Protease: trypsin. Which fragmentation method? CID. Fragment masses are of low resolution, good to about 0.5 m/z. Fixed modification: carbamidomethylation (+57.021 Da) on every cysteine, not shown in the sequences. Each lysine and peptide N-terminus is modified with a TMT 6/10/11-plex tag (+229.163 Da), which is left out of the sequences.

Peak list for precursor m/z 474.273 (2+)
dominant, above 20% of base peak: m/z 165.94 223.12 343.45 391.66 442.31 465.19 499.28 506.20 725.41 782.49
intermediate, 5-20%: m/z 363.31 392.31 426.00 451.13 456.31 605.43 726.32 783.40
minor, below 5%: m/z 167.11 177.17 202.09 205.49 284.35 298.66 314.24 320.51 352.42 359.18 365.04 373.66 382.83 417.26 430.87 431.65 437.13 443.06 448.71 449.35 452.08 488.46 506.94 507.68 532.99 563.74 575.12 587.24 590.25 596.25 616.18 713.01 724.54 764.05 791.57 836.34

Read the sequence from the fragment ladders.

With m/z 474.273 and charge 2+, the precursor has a neutral mass of 946.531 Da.

From the C-terminus, the y series, with water plus one proton (19.018) as its origin:
y1 165.94: +146.92 = F
y2 223.12: +57.18 = G
y4 449.35: +226.23 = a gap consistent with E + P, or L/I + L/I
y5 506.20: +56.85 = G
y6 605.43: +99.23 = V
Taking the last y ion from MH+ leaves 342.11 = L/I with the terminal +229.16

b-ion ladder, read starting at the N-terminus, from a single proton (1.007):
b1 343.45: +342.44 = L/I with the terminal +229.16
b2 442.31: +98.86 = V
b3 499.28: +56.97 = G
b4 596.25: +96.97 = P
b5 725.41: +129.16 = E
b6 782.49: +57.08 = G
Remainder from the last b ion to MH+ minus water: 147.04 = F

The peptide LVGPEGF is the match, with a theoretical mass of 946.533 Da. Telling L from I takes more than these masses.

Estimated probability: 99%
Ions assigned: 165.94 y1, 223.12 y2, 343.45 b1, 442.31 b2, 449.35 y4, 465.19 parent-H2O++, 499.28 b3, 506.20 y5, 596.25 b4, 605.43 y6, 725.41 b5, 726.32 b5 13C, 782.49 b6, 783.40 b6 13C